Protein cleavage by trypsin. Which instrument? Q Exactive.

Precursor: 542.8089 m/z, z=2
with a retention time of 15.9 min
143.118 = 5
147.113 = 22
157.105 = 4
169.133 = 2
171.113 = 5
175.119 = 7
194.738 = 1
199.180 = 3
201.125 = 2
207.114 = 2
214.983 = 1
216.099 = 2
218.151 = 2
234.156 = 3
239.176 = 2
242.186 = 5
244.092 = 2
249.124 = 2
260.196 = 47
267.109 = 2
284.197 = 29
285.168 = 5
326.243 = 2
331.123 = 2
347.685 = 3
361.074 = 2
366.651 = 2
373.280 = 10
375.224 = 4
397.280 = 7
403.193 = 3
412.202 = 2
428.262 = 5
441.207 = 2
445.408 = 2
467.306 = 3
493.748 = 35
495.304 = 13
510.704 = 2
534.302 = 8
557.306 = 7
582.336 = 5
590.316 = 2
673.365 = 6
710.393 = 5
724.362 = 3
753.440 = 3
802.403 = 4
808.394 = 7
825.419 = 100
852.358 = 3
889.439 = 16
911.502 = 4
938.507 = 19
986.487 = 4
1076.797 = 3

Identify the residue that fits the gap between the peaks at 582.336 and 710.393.
The spacing comes out at 128.057. That corresponds to glutamine (Q), residue mass 128.059.

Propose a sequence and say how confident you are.
RQPISQDLK (firm, 99%)

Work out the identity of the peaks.
147.113 -> y1 +K, 260.196 -> y2 +L, 375.224 -> y3 +D, 590.316 -> y5 +SQ, 285.168 -> b2 +RQ, 495.304 -> b4 +PI, 582.336 -> b5 +S, 710.393 -> b6 +Q, 825.419 -> b7 +D, 938.507 -> b8 +L, 242.186 -> y2-H2O, 808.394 -> b7-NH3, 467.306 -> a4, 201.125 -> internal-IS, 216.099 -> internal-SQ, 244.092 -> internal-QD, 331.123 -> internal-SQD

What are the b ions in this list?
b2, b4, b5, b6, b7 and b8.

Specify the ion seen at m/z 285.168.
The m/z 285.168 peak is b2, meaning the first 2 residues (RQ), charge 1+.